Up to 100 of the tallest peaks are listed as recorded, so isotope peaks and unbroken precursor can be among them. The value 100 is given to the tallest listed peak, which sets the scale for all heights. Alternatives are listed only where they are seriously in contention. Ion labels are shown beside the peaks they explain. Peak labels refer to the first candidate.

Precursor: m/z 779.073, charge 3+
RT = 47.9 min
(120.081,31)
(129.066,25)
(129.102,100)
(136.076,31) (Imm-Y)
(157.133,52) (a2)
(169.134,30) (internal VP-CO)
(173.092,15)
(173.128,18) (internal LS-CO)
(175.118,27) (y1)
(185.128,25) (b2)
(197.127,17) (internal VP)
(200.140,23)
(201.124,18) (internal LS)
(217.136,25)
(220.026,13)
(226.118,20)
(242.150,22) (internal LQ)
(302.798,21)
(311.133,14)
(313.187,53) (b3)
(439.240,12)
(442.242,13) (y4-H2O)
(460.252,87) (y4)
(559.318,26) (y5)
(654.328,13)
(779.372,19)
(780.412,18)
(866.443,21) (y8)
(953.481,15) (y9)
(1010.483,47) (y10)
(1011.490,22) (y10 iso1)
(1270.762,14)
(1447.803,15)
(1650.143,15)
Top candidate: ALQLSLEEAQNKGSSGYVPSTR
Confidence in the match: fairly high, 90%
Modified residues: none
Chemical formula: C99H163N29O36
Share of listed intensity explained: 57%
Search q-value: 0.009
Neutral mass: 2334.197 Da

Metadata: Sample details: material: conidial surface peptides (trypsin shaving); medium: potato dextrose agar. Proteins were proteolysed with trypsin. Acquisition was done on Q Exactive HF.